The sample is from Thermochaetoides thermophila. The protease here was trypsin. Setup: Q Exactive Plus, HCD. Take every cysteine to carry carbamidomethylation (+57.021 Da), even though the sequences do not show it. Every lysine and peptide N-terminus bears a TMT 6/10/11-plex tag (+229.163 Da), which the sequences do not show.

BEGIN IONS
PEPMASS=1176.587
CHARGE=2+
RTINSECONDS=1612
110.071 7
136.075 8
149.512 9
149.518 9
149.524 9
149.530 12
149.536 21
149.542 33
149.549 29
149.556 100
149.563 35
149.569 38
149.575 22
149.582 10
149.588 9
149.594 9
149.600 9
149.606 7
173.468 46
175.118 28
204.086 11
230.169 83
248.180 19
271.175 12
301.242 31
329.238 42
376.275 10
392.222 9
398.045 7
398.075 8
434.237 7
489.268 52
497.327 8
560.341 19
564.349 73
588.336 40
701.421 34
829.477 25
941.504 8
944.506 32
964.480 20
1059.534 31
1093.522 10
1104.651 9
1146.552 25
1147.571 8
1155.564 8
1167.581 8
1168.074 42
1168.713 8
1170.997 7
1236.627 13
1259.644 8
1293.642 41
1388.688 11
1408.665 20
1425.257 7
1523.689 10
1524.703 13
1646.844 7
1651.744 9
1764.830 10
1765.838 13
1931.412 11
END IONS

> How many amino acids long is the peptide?
It contains 18 residues.

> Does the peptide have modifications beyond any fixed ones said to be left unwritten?
None to report.

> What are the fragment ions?
175.118 (y1), 564.349 (y4), 964.480 (y8), 1093.522 (y9), 1293.642 (y11), 1408.665 (y12), 1523.689 (y13), 1651.744 (y14), 1764.830 (y15), 329.238 (b1), 489.268 (b2), 588.336 (b3), 701.421 (b4), 829.477 (b5), 944.506 (b6), 1059.534 (b7), 1146.552 (b8), 1259.644 (b9), 1388.688 (b10), 271.175 (y2-NH3), 434.237 (y3-NH3), 301.242 (a1), 560.341 (a3), 1167.581 (precursor-H2O++), 1168.074 (precursor-NH3++), 136.075 (immonium Y), 230.169 (cleaved tag), 1524.703 (y13 isotope), 1765.838 (y15 isotope)

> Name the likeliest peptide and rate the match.
VCVLQDDSIENNGDLYIR (99%)

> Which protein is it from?
Putative transcriptional repressor protein (CTHT_0070220, G0SHJ3, Chaetomium thermophilum), residues 347 to 364.

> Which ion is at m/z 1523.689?
The identity of the m/z 1523.689 peak is y13: the last 13 residues (DDSIENNGDLYIR), charge 1+.

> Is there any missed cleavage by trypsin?
No site was missed.

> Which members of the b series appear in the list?
b1, b2, b3, b4, b5, b6, b7, b8, b9 and b10.